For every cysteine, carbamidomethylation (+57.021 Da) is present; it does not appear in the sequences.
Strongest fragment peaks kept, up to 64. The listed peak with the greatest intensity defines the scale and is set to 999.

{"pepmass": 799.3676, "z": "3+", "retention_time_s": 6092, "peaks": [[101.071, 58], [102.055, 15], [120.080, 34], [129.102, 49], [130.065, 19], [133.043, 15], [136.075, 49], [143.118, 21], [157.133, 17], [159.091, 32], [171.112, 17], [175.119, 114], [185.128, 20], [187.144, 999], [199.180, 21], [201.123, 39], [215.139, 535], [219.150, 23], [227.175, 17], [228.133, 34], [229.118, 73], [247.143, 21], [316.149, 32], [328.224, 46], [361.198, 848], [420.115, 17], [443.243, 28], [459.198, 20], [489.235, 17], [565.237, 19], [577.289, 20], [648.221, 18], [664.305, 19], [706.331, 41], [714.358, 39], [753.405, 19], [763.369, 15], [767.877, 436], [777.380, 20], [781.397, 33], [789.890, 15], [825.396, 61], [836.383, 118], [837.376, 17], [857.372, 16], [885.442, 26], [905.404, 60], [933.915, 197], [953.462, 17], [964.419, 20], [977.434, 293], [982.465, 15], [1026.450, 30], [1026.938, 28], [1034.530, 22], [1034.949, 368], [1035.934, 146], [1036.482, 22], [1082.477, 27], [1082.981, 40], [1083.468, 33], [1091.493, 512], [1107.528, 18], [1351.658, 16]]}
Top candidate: TILDSGCDPAELFRDEATTER, 90%
Modifications: only the fixed ones; Elemental formula: C99H158N28O39S; Precursor mass error: -6.3 ppm; Matched intensity: 68%; Cleavages seen: 11 of 20; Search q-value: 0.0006; Order not shown by the fragments: T1-I2, P9-F13, R14-D15, A17-E20
Interpreted peaks: [(102.055, "immonium E"), (120.080, "immonium F"), (133.043, "immonium C(cam)"), (175.119, "y1"), (187.144, "a2"), (199.180, "int. IL-CO"), (201.123, "int. LD-CO"), (215.139, "b2"), (227.175, "int. IL"), (229.118, "int. LD"), (316.149, "int. LDS"), (328.224, "b3"), (420.115, "int. DSGC"), (443.243, "b4"), (489.235, "y8^2+"), (577.289, "y5"), (706.331, "y6"), (767.877, "y13^2+"), (825.396, "y14^2+"), (837.376, "b15-NH3^2+"), (905.404, "y15^2+"), (933.915, "y16^2+"), (977.434, "y17^2+"), (1026.450, "y18-NH3^2+"), (1034.949, "y18^2+"), (1082.477, "y19-H2O^2+"), (1082.981, "y19-NH3^2+"), (1091.493, "y19^2+")]

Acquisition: Protein digestion was performed with trypsin. MS2 spectra: HCD, acquired on Orbitrap Exploris 480.